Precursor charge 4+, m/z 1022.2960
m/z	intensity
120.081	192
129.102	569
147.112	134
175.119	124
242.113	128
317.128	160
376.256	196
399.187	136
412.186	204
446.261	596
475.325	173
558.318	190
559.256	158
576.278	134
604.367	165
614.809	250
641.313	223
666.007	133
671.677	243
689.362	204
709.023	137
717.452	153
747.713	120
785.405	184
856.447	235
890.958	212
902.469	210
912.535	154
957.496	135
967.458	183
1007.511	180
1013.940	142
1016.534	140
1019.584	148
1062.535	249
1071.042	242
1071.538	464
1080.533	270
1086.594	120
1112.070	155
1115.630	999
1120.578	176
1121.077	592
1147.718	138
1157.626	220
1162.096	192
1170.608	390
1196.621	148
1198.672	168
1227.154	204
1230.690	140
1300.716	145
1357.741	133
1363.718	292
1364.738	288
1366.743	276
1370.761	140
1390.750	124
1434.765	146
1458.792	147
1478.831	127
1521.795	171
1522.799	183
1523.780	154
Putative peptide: GFKDQIYDIFQKLNSNTQVVLLSATM[+15.9949]PSDVLEVTKK
ID confidence: very likely, 90%
Molecular formula: C183H297N45O58S; Mass error: +3.8 ppm; Bond coverage: 16 of 35; Stretches of unproven order: G1-Q5, Y7-D8, F10-T17, V20-L22, T25-M26, P27-V30, T34-K35
Assignments: immonium F at 120.081, y1-H2O at 129.102, y1 at 147.112, y3 at 376.256, internal PSDV at 399.187, y4 at 475.325, y10++ at 558.318, b5-NH3 at 559.256, b5 at 576.278, y5 at 604.367, internal PSDVLE at 641.313, b17+++ at 671.677, b6 at 689.362, y6 at 717.452, b15-NH3++ at 890.958, b8 at 967.458, b9-H2O at 1062.535, b18++ at 1071.042, b18++ isotope at 1071.538, b9 at 1080.533, b19-NH3++ at 1112.070, y10 at 1115.630, b19++ at 1120.578, y11-CH4SO at 1198.672, y25-NH3++ at 1357.741, y12 at 1363.718, y13-CH4SO at 1370.761, y13 at 1434.765, y14 at 1521.795, y14 isotope at 1522.799

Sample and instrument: The specimen is from Homo sapiens. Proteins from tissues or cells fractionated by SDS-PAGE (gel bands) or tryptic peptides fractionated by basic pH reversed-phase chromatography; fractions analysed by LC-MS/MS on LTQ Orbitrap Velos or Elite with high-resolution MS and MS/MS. Experimental condition: clinical group: histologically normal; time: fetal; material: ovary; extract: basic reversed-phase peptide fractionation; method: basic reversed-phase fractionation, LTQ Orbitrap Elite; fraction: 03. The proteins underwent trypsin digestion. Fragmentation type: HCD.